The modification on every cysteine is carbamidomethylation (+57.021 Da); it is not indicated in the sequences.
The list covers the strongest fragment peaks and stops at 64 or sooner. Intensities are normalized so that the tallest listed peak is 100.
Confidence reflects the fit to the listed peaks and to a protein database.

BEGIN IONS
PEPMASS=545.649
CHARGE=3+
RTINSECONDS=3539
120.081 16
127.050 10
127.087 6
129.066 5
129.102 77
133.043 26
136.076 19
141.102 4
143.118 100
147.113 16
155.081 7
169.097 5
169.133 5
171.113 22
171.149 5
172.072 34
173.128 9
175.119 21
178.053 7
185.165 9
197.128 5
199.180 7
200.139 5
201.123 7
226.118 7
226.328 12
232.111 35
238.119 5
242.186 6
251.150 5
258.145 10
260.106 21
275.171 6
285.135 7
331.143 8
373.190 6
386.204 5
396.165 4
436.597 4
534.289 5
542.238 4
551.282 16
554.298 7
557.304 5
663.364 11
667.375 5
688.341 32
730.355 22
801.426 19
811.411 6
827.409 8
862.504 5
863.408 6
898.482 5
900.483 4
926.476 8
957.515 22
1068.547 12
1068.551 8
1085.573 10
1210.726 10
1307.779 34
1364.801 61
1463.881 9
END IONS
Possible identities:
#1 GNVGPSALLIRPGIDR | good
PTMs: none | Molecular formula: C71H123N23O21 | Theoretical neutral mass: 1633.9264 Da | Share of listed intensity explained: 20% | Bonds covered: 6 of 15 | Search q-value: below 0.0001 | Source protein: Cortactin-binding protein 2 (Cttnbp2, Q2IBD4) | Position in protein: 342-357 | Protein's organism: Rattus norvegicus | Neutral mass: 1633.925 Da | Order taken from the database: G1-N2, S6-R11, P12-D15
What each peak is: {"y1": 175.119, "y5": 557.304, "y11": 1210.726, "y12": 1307.779, "y13": 1364.801, "y14": 1463.881, "b2": 172.072, "y3-17": 386.204}
Likely also present: AVCVLKGDGPVQGVIHFEQK (4+), giving y1 147.113, b2 171.113, y2 275.171, b3 331.143, y4 551.282, y5 688.341, y6 801.426, y8 957.515, y9 1085.573

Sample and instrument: In terms of species, the sample is from Rattus norvegicus. Sample conditions: strain: Brown Norway; material: visual cortex. Cleaved with trypsin. Instrument: Orbitrap Exploris 480.